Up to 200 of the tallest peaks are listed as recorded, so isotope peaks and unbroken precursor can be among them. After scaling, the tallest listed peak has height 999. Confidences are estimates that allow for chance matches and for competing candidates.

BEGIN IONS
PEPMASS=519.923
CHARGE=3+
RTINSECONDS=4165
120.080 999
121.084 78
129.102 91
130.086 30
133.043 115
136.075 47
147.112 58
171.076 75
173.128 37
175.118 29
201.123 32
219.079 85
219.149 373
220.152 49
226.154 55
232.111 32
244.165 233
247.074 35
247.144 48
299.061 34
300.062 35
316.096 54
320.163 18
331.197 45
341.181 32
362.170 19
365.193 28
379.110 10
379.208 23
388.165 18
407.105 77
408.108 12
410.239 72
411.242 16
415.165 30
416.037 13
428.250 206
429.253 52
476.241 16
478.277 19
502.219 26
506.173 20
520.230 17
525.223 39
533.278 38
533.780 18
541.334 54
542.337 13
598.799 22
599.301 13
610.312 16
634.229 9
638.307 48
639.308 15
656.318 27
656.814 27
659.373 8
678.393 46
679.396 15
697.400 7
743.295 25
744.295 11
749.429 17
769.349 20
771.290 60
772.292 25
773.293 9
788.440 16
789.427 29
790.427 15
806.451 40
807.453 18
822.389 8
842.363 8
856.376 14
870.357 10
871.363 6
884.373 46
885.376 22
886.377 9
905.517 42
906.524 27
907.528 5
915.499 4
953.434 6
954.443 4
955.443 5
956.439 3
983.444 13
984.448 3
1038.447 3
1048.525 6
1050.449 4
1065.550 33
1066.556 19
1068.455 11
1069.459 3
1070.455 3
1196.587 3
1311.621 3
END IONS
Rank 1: FVDMC[+57.0215]VQHIPSPK (99%)
Modifications: carbamidomethylation on C5
Formula: C69H108N18O19S2
Bond coverage: 11 of 12
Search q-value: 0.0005
Neutral mass: 1556.747 Da
Matched peaks:
120.080 → immonium F
121.084 → immonium F iso1
129.102 → y1-H2O+
130.086 → y1-NH3+
133.043 → immonium C(cam)
147.112 → y1+
219.079 → int. DM-CO
219.149 → a2+
220.152 → a2+ iso1
226.154 → y2-H2O+
244.165 → y2+
247.074 → int. DM
247.144 → b2+
331.197 → y3+
362.170 → b3+
365.193 → int. VQH
379.208 → int. QHI
388.165 → int. C[+57.0215]VQ
407.105 → int. DMC[+57.0215]
408.108 → int. DMC[+57.0215] iso1
410.239 → y4-H2O+
411.242 → y4-H2O+ iso1
428.250 → y4+
429.253 → y4+ iso1
478.277 → int. VQHI
506.173 → int. VDMC[+57.0215]
525.223 → int. C[+57.0215]VQH
533.278 → y9++
533.780 → y9++ iso1
541.334 → y5+
542.337 → y5+ iso1
598.799 → y10++
599.301 → y10++ iso1
656.318 → y11++
678.393 → y6+
679.396 → y6+ iso1
788.440 → y7-H2O+
789.427 → y7-NH3+
790.427 → y7-NH3+ iso1
806.451 → y7+
807.453 → y7+ iso1
905.517 → y8+
906.524 → y8+ iso1
907.528 → y8+ iso2
1048.525 → y9-NH3+
1065.550 → y9+
1066.556 → y9+ iso1
1196.587 → y10+
1311.621 → y11+

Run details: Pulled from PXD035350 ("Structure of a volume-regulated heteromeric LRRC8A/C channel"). Organisms in this study: Homo sapiens and Mus musculus. Cleaved with trypsin. Which instrument? Orbitrap Exploris 480.